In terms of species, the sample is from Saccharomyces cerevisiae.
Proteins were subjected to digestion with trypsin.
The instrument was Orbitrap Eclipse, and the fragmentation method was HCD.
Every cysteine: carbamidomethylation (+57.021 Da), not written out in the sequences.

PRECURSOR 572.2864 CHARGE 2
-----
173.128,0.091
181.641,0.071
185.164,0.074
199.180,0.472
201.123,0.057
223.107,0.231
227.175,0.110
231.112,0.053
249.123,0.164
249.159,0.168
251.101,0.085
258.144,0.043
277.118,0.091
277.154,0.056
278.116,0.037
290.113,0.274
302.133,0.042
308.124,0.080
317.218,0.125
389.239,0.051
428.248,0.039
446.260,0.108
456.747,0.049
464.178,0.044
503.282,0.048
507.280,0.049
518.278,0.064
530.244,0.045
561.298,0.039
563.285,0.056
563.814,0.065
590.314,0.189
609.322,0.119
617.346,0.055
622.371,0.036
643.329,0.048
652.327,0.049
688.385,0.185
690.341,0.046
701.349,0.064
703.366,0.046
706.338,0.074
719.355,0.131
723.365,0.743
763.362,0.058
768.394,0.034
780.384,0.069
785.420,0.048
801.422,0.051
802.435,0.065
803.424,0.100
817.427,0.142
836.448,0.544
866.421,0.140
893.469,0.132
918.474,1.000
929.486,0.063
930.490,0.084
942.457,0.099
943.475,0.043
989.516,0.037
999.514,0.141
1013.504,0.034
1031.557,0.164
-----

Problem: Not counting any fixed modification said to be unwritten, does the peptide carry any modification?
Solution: Nope.

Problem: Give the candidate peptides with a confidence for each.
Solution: GSYINYEGLK, confident, 99%

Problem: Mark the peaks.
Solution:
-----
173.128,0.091 n/a
181.641,0.071 n/a
185.164,0.074 n/a
199.180,0.472 n/a
201.123,0.057 n/a
223.107,0.231 n/a
227.175,0.110 n/a
231.112,0.053 n/a
249.123,0.164 n/a
249.159,0.168 n/a
251.101,0.085 n/a
258.144,0.043 n/a
277.118,0.091 n/a
277.154,0.056 n/a
278.116,0.037 n/a
290.113,0.274 b3-H2O
302.133,0.042 n/a
308.124,0.080 b3
317.218,0.125 y3
389.239,0.051 n/a
428.248,0.039 y4-H2O
446.260,0.108 y4
456.747,0.049 n/a
464.178,0.044 int. NYEG
503.282,0.048 n/a
507.280,0.049 n/a
518.278,0.064 n/a
530.244,0.045 n/a
561.298,0.039 n/a
563.285,0.056 parent-H2O++
563.814,0.065 n/a
590.314,0.189 n/a
609.322,0.119 y5
617.346,0.055 n/a
622.371,0.036 n/a
643.329,0.048 n/a
652.327,0.049 n/a
688.385,0.185 n/a
690.341,0.046 n/a
701.349,0.064 n/a
703.366,0.046 n/a
706.338,0.074 y6-NH3
719.355,0.131 n/a
723.365,0.743 y6
763.362,0.058 n/a
768.394,0.034 n/a
780.384,0.069 n/a
785.420,0.048 n/a
801.422,0.051 n/a
802.435,0.065 n/a
803.424,0.100 n/a
817.427,0.142 n/a
836.448,0.544 y7
866.421,0.140 n/a
893.469,0.132 n/a
918.474,1.000 n/a
929.486,0.063 n/a
930.490,0.084 n/a
942.457,0.099 n/a
943.475,0.043 n/a
989.516,0.037 n/a
999.514,0.141 y8
1013.504,0.034 n/a
1031.557,0.164 n/a
-----
Probably mixed in: IITEAVEIEK, 2+, precursor 572.82. Ions: b2 227.175, y3 389.239, y4 518.278, y5 617.346, y6 688.385, y7 817.427, y8 918.474, y9 1031.557